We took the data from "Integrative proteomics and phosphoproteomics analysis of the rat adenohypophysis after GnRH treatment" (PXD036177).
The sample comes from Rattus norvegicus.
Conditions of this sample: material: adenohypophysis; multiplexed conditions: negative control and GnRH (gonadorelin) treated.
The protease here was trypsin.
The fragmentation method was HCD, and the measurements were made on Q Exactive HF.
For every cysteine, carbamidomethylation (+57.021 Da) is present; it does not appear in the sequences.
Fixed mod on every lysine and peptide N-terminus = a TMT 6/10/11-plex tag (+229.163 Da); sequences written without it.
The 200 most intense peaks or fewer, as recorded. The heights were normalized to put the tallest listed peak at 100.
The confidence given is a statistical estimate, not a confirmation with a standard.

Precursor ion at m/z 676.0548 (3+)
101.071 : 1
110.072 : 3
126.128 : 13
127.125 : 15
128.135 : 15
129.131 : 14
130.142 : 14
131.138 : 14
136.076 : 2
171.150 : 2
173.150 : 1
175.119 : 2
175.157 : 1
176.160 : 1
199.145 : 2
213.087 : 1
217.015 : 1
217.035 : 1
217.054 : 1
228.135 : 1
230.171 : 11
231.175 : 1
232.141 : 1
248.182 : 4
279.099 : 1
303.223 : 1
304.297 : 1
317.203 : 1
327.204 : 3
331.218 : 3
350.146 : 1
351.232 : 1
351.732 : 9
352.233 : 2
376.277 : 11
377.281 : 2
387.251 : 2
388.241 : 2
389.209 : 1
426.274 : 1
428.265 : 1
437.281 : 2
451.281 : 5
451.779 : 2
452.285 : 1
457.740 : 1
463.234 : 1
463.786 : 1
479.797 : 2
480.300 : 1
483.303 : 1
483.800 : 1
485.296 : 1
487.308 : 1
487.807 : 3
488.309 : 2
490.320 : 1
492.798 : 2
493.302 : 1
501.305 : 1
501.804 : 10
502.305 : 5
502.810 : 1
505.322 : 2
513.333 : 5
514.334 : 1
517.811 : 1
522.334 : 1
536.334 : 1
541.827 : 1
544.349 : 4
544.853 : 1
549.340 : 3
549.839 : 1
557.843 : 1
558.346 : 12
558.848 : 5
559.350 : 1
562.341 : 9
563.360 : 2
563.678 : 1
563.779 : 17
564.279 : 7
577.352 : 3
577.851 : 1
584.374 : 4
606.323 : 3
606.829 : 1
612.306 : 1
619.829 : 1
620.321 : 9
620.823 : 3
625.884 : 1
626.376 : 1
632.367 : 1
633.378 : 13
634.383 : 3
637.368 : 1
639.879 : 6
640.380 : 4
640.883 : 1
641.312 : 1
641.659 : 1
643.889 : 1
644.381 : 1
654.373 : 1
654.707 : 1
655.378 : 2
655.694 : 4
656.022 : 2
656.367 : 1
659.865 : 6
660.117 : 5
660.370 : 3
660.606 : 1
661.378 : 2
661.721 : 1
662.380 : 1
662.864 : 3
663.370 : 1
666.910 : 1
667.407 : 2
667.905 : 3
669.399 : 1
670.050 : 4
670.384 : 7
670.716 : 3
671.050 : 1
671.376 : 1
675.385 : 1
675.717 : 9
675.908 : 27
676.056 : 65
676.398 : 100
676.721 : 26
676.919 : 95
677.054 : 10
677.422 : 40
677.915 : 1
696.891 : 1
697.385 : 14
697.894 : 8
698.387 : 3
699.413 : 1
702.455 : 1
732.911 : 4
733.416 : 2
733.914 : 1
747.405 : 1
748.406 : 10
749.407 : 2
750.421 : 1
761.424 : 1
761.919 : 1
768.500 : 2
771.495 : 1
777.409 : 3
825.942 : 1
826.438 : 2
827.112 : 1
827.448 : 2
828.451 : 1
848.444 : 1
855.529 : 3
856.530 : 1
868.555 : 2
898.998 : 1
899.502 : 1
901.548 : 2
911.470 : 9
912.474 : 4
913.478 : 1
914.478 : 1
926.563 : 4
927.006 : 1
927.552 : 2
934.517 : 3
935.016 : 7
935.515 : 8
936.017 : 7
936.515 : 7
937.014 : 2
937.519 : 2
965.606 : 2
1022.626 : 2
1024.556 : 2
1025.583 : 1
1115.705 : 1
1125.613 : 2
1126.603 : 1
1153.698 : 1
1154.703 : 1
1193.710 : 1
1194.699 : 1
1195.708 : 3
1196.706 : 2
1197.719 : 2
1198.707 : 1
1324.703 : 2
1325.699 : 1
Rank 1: KDAQTLYDAGEK
P(correct): 99%
Modified residues: only the fixed ones
Formula: C81[13C]12H151N18[15N]3O28
Precursor error: +3.7 ppm
Share of listed intensity explained: 38%
Bonds covered: 10 of 11
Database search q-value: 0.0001
Measured neutral mass: 2025.143 Da
Interpreted peaks: 376.277 y(1), 505.322 y(2), 562.341 y(3), 633.378 y(4), 748.406 y(5), 911.470 y(6), 1024.556 y(7), 1324.703 y(10), 702.455 b(2), 351.732 b(2)++, 387.251 b(3)++, 901.548 b(4), 451.281 b(4)++, 501.804 b(5)++, 558.346 b(6)++, 639.879 b(7)++, 697.385 b(8)++, 732.911 b(9)++, 761.424 b(10)++, 825.942 b(11)++, 487.308 y(2)-H2O, 492.798 b(5)-H2O++, 549.340 b(6)-H2O++, 670.050 p-H2O+++, 670.384 p-NH3+++, 676.056 p+++, 279.099 internal YD, 101.071 immonium Q, 136.076 immonium Y, 230.171 tag ion, 126.128 reporter, 127.125 reporter, 128.135 reporter, 129.131 reporter, 130.142 reporter, 131.138 reporter, 231.175 tag ion M+1, 352.233 b(2)++ M+1, 377.281 y(1) M+1, 451.779 b(4)++ M+1, 452.285 b(4)++ M+2, 493.302 b(5)-H2O++ M+1, 502.305 b(5)++ M+1, 502.810 b(5)++ M+2, 549.839 b(6)-H2O++ M+1, 558.848 b(6)++ M+1, 559.350 b(6)++ M+2, 634.383 y(4) M+1, 640.380 b(7)++ M+1, 640.883 b(7)++ M+2, 670.716 p-NH3+++ M+1, 671.050 p-NH3+++ M+2, 733.416 b(9)++ M+1, 733.914 b(9)++ M+2, 749.407 y(5) M+1, 761.919 b(10)++ M+1, 826.438 b(11)++ M+1, 912.474 y(6) M+1, 913.478 y(6) M+2, 914.478 y(6) M+3, 1325.699 y(10) M+1